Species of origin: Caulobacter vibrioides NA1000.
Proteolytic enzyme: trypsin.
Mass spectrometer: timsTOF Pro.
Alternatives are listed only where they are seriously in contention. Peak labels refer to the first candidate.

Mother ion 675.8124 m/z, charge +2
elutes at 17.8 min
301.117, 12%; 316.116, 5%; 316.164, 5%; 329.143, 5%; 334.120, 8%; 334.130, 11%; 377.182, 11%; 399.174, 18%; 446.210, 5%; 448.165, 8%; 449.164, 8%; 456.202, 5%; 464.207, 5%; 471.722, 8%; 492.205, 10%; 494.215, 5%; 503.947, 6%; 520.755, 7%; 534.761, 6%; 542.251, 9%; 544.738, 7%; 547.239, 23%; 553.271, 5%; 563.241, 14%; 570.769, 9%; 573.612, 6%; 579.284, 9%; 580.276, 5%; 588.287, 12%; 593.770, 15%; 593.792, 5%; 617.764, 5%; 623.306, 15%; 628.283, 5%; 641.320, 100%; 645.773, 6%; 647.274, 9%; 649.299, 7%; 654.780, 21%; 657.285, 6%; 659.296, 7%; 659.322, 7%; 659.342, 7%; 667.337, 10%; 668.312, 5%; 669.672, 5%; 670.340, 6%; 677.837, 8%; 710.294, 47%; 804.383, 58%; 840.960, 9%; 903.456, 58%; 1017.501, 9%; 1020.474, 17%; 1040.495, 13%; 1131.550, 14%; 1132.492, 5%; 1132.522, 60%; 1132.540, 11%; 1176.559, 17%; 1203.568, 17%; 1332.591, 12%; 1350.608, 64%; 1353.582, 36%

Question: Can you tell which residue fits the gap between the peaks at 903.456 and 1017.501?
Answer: Gap: 114.045 | Match: asparagine (N) | Residue mass: 114.043

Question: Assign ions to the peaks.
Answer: y3 +DAE 334.120 | y4 +N 448.165 | y5 +V 547.239 | y6 +Y 710.294 | b6 542.251 | b7 +V 641.320 | b8 +Y 804.383 | b9 +V 903.456 | b10 +N 1017.501 | b11 +D 1132.522 | b12 +A 1203.568 | y3-H2O 316.116 | b7-H2O 623.306 | b12-NH3²⁺ 593.770 | precursor 1350.608 | int(VND) 329.143 | int(YVN) 377.182 | int(YVND) 492.205

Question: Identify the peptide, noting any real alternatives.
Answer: GKDSGPVYVNDAE
Conf.: 99%

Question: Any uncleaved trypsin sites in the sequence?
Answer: The sequence shows 1: after K2.

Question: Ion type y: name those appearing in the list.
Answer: y3, y4, y5 and y6.

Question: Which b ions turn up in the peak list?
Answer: b6, b7, b8, b9, b10, b11 and b12.